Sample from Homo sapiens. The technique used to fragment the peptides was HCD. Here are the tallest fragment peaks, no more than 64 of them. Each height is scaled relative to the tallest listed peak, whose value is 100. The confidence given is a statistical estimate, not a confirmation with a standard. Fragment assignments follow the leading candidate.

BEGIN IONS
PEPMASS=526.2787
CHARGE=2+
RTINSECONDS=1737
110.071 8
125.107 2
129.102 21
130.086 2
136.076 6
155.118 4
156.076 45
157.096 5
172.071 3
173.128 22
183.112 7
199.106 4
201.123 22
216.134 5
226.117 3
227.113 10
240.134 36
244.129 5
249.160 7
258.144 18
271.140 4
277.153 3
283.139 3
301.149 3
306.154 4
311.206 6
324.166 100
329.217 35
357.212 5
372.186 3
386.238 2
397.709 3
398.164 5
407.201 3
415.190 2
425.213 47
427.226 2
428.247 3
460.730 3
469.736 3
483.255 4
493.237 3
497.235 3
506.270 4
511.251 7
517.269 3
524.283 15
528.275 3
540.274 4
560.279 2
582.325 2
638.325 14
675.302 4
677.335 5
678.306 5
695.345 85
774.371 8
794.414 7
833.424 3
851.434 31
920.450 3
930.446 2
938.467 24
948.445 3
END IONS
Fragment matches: 110.07 [imm. H], 129.10 [int(GV-CO)], 156.08 [y1], 157.10 [int(GV)], 172.07 [int(GN)], 173.13 [a2], 183.11 [b2-H2O], 199.11 [int(TP)], 201.12 [b2], 226.12 [int(SGV-H2O)], 227.11 [y2], 240.13 [b3-H2O], 244.13 [int(SGV)], 258.14 [b3], 271.14 [int(VGN)], 301.15 [int(SGVG)], 306.15 [y3-H2O], 324.17 [y3], 329.22 [a4], 357.21 [b4], 372.19 [int(GNVT)], 397.71 [y8++], 407.20 [y4-H2O], 425.21 [y4], 460.73 [y10-H2O++], 469.74 [y10++], 506.27 [y5-H2O], 511.25 [b6-NH3], 517.27 [prec-H2O++], 524.28 [y5], 528.28 [b6], 638.33 [y6], 677.34 [y7-H2O], 695.35 [y7], 794.41 [y8], 833.42 [y9-H2O], 851.43 [y9], 920.45 [y10-H2O], 938.47 [y10]
Best candidate: LSGVGNVTPAH
Match confidence: very high
Other possibilities: n/a
Molecular formula: C45H74N14O15; Theoretical neutral mass: 1050.5458 Da; Precursor error: -2.8 ppm; Intensity explained: 87%; Bond coverage: 10 of 10; Observed mass: 1050.543 Da; Order taken from the database: none